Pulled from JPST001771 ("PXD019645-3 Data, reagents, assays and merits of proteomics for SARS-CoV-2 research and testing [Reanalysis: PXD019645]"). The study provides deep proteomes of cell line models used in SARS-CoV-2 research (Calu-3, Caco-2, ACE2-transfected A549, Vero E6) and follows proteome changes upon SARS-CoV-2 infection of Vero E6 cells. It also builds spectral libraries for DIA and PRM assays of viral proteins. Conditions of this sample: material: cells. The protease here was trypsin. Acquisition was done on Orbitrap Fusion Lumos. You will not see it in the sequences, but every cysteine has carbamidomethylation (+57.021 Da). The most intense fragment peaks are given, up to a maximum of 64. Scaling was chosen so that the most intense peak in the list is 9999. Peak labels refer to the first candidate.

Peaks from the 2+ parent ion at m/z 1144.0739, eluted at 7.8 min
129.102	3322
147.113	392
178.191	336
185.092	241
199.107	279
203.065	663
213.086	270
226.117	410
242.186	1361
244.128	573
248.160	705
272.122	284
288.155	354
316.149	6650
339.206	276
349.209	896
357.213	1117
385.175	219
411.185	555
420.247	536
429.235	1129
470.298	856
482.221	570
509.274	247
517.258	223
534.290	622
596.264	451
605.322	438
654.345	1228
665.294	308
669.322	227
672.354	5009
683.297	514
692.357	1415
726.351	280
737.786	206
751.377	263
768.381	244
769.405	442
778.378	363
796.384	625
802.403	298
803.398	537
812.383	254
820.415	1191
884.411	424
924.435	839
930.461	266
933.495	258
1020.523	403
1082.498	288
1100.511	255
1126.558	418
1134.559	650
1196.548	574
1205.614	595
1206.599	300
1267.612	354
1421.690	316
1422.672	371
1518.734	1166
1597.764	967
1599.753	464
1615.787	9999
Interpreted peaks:
147.113	y1 +K
248.160	y2 +T
349.209	y3 +T
420.247	y4 +A
534.290	y5 +N
605.322	y6 +A
692.357	y7 +S
820.415	y8 +Q
933.495	y9 +I
1020.523	y10 +S
1134.559	y11 +N
1205.614	y12 +A
1421.690	y14 +SE
1518.734	y15 +P
1615.787	y16 +P
203.065	b2 +SD
316.149	b3 +I
429.235	b4 +L
672.354	b6 +KD
769.405	b7 +P
1267.612	b12
129.102	y1-H2O
517.258	y5-NH3
802.403	y8-H2O
803.398	y8-NH3
1597.764	y16-H2O
654.345	b6-H2O
669.322	b13-NH3^2+
288.155	a3
185.092	int PS
213.086	int DP
242.186	int LK
244.128	int KD
357.213	int LKD
411.185	int PPSE
470.298	int DILK
482.221	int PPSEA
596.264	int PPSEAN
ID: SDILKDPPSEANSIQSANATTK - confident, 99%
Modifications: none; Precursor mass error: -0.3 ppm; Intensity explained: 83%; Precursor neutral mass: 2286.133 Da